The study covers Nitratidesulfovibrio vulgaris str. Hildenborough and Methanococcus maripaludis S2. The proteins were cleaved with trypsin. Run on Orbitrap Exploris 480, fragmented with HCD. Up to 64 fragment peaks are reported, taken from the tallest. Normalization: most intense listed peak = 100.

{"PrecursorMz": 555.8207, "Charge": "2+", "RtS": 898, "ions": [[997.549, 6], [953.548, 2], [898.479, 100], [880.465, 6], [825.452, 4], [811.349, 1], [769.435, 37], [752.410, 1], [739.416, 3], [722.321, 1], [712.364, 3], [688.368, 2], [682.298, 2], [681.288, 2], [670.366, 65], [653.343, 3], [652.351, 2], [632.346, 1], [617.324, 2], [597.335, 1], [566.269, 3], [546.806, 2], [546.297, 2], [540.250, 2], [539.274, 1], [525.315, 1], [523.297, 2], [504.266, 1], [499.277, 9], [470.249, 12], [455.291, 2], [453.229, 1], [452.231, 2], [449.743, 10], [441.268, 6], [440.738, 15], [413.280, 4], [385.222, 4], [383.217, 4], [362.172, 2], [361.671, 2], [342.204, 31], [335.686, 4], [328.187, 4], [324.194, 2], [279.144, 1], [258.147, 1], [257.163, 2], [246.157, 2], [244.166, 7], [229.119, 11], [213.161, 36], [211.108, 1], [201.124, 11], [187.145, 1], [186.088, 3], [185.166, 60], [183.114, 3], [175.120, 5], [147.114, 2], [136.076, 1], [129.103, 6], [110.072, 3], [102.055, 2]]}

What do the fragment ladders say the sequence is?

Precursor: m/z 555.8207; charge: 2+; neutral mass: 1109.627 Da.

From the C-terminus, the y series, with water plus one proton (19.018) as its origin:
y1 175.120: +156.102 = R
y2 246.157: +71.037 = A
y3 383.217: +137.060 = H
y4 470.249: +87.032 = S
y6 670.366: +200.117 = a gap that could be L/I + S, or T + V
y7 769.435: +99.069 = V
y8 898.479: +129.044 = E
y9 997.549: +99.070 = V
The last y ion falls 113.09 short of MH+, which corresponds to L/I

Take a proton (1.007) as the start and read the b series from the N-terminus:
b2 213.161: +212.154 = a gap that could be L/I + V
b3 342.204: +129.043 = E
b4 441.268: +99.064 = V

So far the sequence reads LVEV<200.117>SHAR, with masses in place of the unread parts. Leu and Ile weigh the same, so both are written L.

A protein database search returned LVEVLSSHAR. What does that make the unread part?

Gap 200.117 -> LS (200.116)
Total: 1109.619 Da calculated, 1109.627 Da from the precursor.

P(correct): 99%
Fragment annotation:
- 175.120: y1
- 246.157: y2
- 383.217: y3
- 470.249: y4
- 279.144: y5 2+
- 670.366: y6
- 335.686: y6 2+
- 769.435: y7
- 385.222: y7 2+
- 898.479: y8
- 449.743: y8 2+
- 997.549: y9
- 499.277: y9 2+
- 213.161: b2
- 342.204: b3
- 441.268: b4
- 539.274: y5-H2O
- 540.250: y5-NH3
- 652.351: y6-H2O
- 653.343: y6-NH3
- 752.410: y7-NH3
- 880.465: y8-H2O
- 440.738: y8-H2O 2+
- 324.194: b3-H2O
- 185.166: a2
- 413.280: a4
- 183.114: int(LS-H2O)
- 201.124: int(LS)
- 211.108: int(VE-H2O)
- 229.119: int(VE)
- 328.187: int(VEV)
- 102.055: immonium E
- 110.072: immonium H